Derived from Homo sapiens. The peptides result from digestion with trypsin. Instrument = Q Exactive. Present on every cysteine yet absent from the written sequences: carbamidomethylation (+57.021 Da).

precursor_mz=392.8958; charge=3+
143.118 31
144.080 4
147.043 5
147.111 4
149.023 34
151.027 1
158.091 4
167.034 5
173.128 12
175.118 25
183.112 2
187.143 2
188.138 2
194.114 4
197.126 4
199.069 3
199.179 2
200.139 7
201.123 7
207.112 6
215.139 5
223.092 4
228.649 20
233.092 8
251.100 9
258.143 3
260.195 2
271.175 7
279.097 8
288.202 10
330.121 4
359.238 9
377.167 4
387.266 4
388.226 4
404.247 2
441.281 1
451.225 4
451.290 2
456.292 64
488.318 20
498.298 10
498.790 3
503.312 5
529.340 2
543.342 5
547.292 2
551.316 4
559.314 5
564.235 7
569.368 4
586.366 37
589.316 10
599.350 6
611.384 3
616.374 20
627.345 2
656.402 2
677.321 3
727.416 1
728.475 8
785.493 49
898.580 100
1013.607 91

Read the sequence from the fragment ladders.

The uncharged mass of the precursor at m/z 392.8958 (3+) is 1175.666 Da.

y fragments, read from the C-terminus, starting with one water and one proton (19.018):
y1 175.118: +156.100 = R
y2 288.202: +113.084 = L/I
y3 387.266: +99.064 = V
y5 529.340: +142.074 = a gap consistent with A + A
y6 586.366: +57.026 = G
y7 728.475: +142.109 = K(+14.02)
y8 785.493: +57.018 = G
y9 898.580: +113.087 = L/I
y10 1013.607: +115.027 = D
Remainder from the last y ion to MH+: 163.07 = Y

Result: YDLGK[Methyl]G[gap 142.074]VLR, incomplete where a mass is shown. I and L are not distinguished.

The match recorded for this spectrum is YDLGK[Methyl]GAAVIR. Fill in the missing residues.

The gap of 142.074 is AA, calculated 142.074.
Peptide mass: 1175.666 Da (calculated).

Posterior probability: 0.90
Fragment matches: y1-NH3 158.091, y1 175.118, int. GK[Methyl] 200.139, a2 251.100, y2-NH3 271.175, b2 279.097, y2 288.202, y3 387.266, y4-NH3 441.281, y10-H2O 2+ 498.298, y10-NH3 2+ 498.790, y5 529.340, y6 586.366, y7 728.475, y8 785.493, y9 898.580, y10 1013.607